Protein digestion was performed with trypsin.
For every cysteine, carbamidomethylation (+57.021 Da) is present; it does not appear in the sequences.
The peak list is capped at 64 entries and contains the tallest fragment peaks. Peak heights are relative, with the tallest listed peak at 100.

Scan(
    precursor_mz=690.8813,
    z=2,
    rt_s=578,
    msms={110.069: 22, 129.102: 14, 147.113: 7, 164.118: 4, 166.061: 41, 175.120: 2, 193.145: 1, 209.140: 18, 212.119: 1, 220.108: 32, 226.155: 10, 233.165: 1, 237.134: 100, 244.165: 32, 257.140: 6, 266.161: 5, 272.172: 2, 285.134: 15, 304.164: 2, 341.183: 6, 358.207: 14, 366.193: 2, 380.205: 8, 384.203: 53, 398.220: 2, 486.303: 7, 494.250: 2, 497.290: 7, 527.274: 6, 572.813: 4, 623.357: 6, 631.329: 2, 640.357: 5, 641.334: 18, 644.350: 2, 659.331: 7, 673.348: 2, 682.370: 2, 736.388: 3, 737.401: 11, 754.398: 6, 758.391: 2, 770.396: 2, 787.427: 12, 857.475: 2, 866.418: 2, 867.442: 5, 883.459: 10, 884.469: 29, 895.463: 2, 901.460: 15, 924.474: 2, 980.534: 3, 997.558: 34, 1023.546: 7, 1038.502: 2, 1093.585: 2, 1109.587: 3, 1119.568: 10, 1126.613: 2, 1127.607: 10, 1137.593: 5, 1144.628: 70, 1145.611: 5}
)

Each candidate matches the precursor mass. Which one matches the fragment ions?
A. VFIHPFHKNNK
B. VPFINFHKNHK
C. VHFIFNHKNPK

VHFIFNHKNPK, option C. Counting the matched b and y ions gives 6 for A, 4 for B and 19 for C.

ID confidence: secure
Peak assignments:
H immonium	110.069
y1-H2O	129.102
y1	147.113
a2	209.140
y2-H2O	226.155
b2	237.134
y2	244.165
int HF-CO	257.140
int HK	266.161
int HF	285.134
y3-NH3	341.183
y3	358.207
b3-H2O	366.193
int NHK	380.205
b3	384.203
int HFI	398.220
y4	486.303
int NHKN	494.250
b4	497.290
int FNHK	527.274
y9²⁺	572.813
y5	623.357
y10²⁺	641.334
b5	644.350
p-NH3²⁺	682.370
y6	737.401
b6	758.391
y7-NH3	867.442
y7	884.469
b7	895.463
y8-NH3	980.534
y8	997.558
b8	1023.546
b9-H2O	1119.568
y9-NH3	1127.607
b9	1137.593
y9	1144.628